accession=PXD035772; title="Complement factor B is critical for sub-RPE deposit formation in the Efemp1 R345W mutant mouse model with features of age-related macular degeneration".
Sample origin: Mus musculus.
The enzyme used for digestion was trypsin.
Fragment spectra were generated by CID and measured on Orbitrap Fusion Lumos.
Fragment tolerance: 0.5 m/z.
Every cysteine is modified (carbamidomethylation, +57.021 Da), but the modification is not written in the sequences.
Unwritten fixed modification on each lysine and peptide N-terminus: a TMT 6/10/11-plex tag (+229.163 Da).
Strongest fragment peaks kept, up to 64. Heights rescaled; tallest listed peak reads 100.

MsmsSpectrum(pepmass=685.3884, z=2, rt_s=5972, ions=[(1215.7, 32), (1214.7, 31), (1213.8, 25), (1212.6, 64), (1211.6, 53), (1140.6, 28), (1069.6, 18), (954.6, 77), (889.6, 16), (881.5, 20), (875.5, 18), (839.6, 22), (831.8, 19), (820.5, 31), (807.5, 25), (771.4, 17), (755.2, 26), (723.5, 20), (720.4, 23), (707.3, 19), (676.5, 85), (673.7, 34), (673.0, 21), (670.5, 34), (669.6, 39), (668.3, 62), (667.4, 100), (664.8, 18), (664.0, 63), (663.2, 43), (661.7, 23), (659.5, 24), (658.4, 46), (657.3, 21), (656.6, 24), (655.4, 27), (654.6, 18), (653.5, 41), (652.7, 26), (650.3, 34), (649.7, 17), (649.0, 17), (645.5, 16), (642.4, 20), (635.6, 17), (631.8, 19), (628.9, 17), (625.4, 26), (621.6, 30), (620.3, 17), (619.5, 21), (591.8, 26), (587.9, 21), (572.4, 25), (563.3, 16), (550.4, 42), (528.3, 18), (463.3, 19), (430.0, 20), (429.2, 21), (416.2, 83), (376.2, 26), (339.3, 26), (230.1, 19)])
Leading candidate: ADFSGISSK
P(correct): 99%
Mods: only the fixed ones
Chemical formula: C55[13C]8H102N12[15N]2O19
Calculated mass: 1368.7655 Da
Mass error: -2.4 ppm
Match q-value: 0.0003
Observed mass: 1368.762 Da
Order taken from the database: none
Ion assignments: 376.2: y1, 416.2: b2, 463.3: y2, 550.4: y3, 563.3: b3, 650.3: b4, 676.5: parent-H2O^2, 707.3: b5, 720.4: y5, 807.5: y6, 820.5: b6, 954.6: y7, 1069.6: y8